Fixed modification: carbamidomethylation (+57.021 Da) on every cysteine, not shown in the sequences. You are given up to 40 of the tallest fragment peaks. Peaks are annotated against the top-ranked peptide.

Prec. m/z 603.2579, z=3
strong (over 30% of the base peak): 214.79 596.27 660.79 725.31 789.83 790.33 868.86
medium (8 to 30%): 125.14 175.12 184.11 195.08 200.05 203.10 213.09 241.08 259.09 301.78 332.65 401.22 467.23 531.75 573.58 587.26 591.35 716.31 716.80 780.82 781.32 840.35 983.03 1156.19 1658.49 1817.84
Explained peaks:
y(11)(2+) 725.31
y(12)(2+) M+1 790.33
y(10)(2+) 660.79
y(12)(2+) 789.83
y(14)(2+) 868.86
y(9)(2+) 596.27
y(13)(2+) 840.35
y(12)-17(2+) 781.32
y(11)-18(2+) 716.31
y(11)-17(2+) 716.80
EE-18 internal 241.08
EE internal 259.09
y(7)(2+) 467.23
y(1) 175.12
y(8)(2+) 531.75
y(9)-18(2+) 587.26
y(3)-17 401.22
y(12)-18(2+) 780.82
Likeliest peptide: AGTEEEEEEEEQSRR (prob. 0.99)
Cleavages seen: 9 of 14
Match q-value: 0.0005
From protein: Proteasome assembly chaperone 1 (Psmg1, Q9JK23)
Organism: Mus musculus
Neutral mass: 1806.752 Da
Residues the ladder does not order: E9-R14

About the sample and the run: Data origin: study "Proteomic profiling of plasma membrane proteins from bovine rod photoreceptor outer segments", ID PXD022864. The study covers Bos taurus and Mus musculus. Recorded for this sample: material: retina serial section; section number: 5. Proteins were proteolysed with trypsin. Peptides were fragmented with HCD and the spectra were recorded on Q Exactive HF.